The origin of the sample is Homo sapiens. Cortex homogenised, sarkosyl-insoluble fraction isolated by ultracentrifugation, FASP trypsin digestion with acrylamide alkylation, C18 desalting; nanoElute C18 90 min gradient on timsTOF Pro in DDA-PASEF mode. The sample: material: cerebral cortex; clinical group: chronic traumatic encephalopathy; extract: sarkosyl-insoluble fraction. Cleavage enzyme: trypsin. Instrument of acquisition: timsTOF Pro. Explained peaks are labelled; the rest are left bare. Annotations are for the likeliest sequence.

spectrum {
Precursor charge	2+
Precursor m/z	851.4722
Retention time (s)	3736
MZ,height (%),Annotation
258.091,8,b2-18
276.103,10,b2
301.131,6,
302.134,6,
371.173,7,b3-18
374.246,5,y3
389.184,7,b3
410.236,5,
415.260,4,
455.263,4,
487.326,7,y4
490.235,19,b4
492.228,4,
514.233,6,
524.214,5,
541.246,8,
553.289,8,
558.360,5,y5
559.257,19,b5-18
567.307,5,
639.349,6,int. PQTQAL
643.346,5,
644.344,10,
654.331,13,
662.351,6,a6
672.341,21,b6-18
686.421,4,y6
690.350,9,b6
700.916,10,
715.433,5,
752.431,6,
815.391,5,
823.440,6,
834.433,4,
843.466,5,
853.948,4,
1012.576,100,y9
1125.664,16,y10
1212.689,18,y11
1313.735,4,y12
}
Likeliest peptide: C(pam)TLTSIPQTQALLNK
P(correct): 0.99
Elemental formula: C73H128N20O24S
Calculated monoisotopic mass: 1700.9131 Da
Backbone bonds with an ion: 9 of 14
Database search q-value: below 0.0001
Source protein: Protein transport protein Sec24A (SEC24A, O95486)
Protein positions: 388-402
Taxon: Homo sapiens
Neutral mass: 1700.930 Da
Residues the ladder does not order: C1-T2, P7-T9, L13-K15